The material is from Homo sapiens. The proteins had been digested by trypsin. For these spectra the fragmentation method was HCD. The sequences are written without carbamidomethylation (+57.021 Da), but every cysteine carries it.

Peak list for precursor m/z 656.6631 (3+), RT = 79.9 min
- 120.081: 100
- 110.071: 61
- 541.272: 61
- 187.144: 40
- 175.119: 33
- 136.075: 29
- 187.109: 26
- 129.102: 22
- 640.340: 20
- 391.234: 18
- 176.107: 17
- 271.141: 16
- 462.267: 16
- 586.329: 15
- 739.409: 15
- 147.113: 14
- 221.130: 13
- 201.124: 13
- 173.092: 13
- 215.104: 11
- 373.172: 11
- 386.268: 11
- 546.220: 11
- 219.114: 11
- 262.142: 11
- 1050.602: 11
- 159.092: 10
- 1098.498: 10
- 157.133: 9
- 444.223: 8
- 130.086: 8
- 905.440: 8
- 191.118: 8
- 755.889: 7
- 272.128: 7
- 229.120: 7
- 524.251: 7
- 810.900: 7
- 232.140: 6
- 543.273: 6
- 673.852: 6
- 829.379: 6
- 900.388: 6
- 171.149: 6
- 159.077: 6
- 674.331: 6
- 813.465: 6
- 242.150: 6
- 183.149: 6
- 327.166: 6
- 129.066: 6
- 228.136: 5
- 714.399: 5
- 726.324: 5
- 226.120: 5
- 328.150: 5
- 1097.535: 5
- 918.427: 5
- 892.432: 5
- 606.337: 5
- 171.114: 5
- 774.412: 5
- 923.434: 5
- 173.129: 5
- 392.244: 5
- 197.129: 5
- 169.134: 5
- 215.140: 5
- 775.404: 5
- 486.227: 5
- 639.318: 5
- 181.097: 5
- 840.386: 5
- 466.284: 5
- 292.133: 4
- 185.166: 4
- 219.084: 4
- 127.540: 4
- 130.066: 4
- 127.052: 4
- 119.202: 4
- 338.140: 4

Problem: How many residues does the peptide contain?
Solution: 19 residues.

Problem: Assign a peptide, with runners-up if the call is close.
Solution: DVGTPETM(+15.99)APTIVVPPGN(+0.98)R
ID confidence: 0.90
Competing matches: DVGTP(+15.99)ETMAPTIVVPPGN(+0.98)R, 0.05

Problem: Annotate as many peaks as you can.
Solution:
175.12  y1
444.22  y4
541.27  y5
271.14  y5^2+
640.34  y6
739.41  y7
1050.60  y10
215.10  b2
272.13  b3
373.17  b4
524.25  y5-17
900.39  b9-18
1098.50  b11-18
187.11  a2
328.15  internal TPE

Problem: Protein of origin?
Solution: Protein sidekick-1 (SDK1, Q7Z5N4), residues 284 to 302.

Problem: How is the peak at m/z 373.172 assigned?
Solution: The signal at m/z 373.172 corresponds to b4, namely the first 4 residues (DVGT), charge 1+.

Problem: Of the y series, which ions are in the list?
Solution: y1, y4, y5, y6, y7 and y10.